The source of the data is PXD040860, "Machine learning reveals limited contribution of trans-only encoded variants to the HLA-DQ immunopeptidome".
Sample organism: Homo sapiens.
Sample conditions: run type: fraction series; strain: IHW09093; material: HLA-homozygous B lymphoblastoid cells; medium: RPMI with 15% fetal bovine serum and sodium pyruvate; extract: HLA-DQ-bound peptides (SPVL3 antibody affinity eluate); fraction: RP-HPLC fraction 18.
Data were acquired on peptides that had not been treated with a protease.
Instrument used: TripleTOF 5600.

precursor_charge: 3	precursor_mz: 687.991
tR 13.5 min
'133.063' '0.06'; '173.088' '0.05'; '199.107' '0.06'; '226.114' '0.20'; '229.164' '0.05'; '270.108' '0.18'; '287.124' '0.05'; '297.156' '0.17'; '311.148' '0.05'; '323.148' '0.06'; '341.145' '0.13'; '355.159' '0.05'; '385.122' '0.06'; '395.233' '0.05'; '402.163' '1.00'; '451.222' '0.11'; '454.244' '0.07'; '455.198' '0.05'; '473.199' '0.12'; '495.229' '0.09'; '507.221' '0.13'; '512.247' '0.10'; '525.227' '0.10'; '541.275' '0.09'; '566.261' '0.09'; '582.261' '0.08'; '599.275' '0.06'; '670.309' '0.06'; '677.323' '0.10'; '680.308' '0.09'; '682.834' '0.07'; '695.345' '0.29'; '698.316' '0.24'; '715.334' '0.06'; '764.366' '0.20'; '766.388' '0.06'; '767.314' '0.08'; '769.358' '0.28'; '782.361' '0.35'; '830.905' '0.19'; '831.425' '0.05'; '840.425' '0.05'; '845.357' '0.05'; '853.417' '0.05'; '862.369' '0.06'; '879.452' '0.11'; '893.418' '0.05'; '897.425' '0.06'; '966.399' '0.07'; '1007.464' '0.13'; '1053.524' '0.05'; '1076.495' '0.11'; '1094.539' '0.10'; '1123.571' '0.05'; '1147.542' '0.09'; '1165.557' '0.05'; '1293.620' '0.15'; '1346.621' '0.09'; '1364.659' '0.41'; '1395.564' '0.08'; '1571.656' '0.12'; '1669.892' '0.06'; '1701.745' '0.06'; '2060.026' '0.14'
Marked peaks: y1 +N at 133.063 | y4 +PGD at 402.163 | y5 +A at 473.199 | y7 +PQ at 698.316 | y8 +A at 769.358 | y9 +Q at 897.425 | b6 at 525.227 | b7 +G at 582.261 | b8 +I at 695.345 | b9 +S at 782.361 | b10 +P at 879.452 | b11 +Q at 1007.464 | b12 +S at 1094.539 | b13 +A at 1165.557 | b14 +Q at 1293.620 | b15 +A at 1364.659 | y4-17 at 385.122 | y5-18 at 455.198 | y7-18 at 680.308 | b6-18 at 507.221 | b8-18 at 677.323 | b9-18 at 764.366 | b12-18 at 1076.495 | b13-18 at 1147.542 | b15-18 at 1346.621 | PGD internal at 270.108 | QAP internal at 297.156 | PGEG internal at 341.145 | PQSAQ internal at 512.247 | PGEGIS internal at 541.275 | PQAPGD internal at 566.261
Best match: GPSPGEGISPQSAQAPQAPGDN
Estimated probability: 0.99
Other candidates: n/a
Modifications: none
Chemical formula: C85H132N26O34
Theoretical neutral mass: 2060.9399 Da
Matched intensity: 69%
Backbone bonds with an ion: 13 of 21
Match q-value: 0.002
Species: Homo sapiens
Neutral mass: 2060.951 Da
Order taken from the database: G1-E6, P16-Q17, P19-D21